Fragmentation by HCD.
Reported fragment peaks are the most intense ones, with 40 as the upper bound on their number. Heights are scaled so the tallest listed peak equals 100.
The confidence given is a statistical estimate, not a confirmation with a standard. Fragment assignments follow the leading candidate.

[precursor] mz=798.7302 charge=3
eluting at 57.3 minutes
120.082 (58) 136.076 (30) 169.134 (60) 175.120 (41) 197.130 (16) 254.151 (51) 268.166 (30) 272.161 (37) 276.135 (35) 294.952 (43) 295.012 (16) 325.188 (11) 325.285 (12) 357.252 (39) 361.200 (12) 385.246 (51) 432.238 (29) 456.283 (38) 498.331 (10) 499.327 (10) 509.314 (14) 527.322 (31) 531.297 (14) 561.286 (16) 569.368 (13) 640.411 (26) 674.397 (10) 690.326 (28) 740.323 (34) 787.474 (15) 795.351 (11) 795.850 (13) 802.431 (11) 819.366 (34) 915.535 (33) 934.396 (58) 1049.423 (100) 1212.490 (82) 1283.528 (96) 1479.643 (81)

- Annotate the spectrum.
  1049.423 (y8); 1283.528 (y10); 1212.490 (y9); 1479.643 (y12); 169.134 (internal PV-CO); 934.396 (y7); 120.082 (Imm-F); 254.151 (b3-H2O); 385.246 (b4); 175.120 (y1); 357.252 (a4); 272.161 (b3); 276.135 (internal FQ); 740.323 (y12(2+)); 819.366 (y6); 915.535 (b9); 268.166 (internal PVA); 136.076 (Imm-Y); 432.238 (y3); 690.326 (y5); 640.411 (b7); 197.130 (internal PV); 561.286 (y4); 787.474 (b8); 795.850 (y13-NH3(2+)); 569.368 (b6); 361.200 (y2); 795.351 (y13-H2O(2+)); 325.188 (internal QPV); 498.331 (b5)

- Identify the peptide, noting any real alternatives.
  LSAIIAAFQPVAYDDEEEAWR
Chance of being right: 0.99

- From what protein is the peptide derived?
  Protein furry homolog-like (FRYL, O94915), residues 2668 to 2688.

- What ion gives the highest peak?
  The signal at m/z 1049.423 corresponds to y8, namely the last 8 residues (DDEEEAWR), charge 1+.

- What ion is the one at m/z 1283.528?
  m/z 1283.528 corresponds to y10, i.e. the last 10 residues (AYDDEEEAWR), charge 1+.